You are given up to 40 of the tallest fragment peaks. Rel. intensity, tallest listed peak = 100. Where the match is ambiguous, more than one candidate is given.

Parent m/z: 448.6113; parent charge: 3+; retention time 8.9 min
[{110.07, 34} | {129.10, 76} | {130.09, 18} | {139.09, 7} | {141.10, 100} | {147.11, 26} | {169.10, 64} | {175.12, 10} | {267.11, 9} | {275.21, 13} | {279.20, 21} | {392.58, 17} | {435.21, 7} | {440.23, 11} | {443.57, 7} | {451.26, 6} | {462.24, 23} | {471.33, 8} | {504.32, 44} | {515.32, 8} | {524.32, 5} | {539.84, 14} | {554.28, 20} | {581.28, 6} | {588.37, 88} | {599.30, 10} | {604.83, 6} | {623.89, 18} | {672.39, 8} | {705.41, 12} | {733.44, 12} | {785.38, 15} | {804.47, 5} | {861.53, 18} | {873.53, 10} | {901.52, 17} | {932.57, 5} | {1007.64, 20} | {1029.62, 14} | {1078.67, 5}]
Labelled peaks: y1 +K 147.11 | y2 +K 275.21 | y4 +PV 471.33 | y9 1007.64 | y9++ 504.32 | y10 +A 1078.67 | y10++ 539.84 | y11++ +P 588.37 | y11+++ 392.58 | y12++ +A 623.89 | b2 +PA 169.10 | y1-H2O 129.10 | y1-NH3 130.09 | a2 141.10
Peptide: PAPAPSRPVPVKK (almost certain)
Chemical formula: C62H106N18O15
Calculated mass: 1342.8085 Da
Precursor mass error: +2.6 ppm
Bond coverage: 7 of 12
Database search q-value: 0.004
Source protein: Translation initiation factor IF-2 (infB, B2UQQ3)
Protein's organism: Akkermansia muciniphila
Cleavage: one end was not made by the enzyme
Stretches of unproven order: P5-V9, P10-V11

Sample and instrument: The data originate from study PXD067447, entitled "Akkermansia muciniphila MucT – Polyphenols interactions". The sample was obtained from Akkermansia muciniphila ATCC BAA-835. Digest: trypsin. Run on Orbitrap Exploris 480, fragmented with HCD.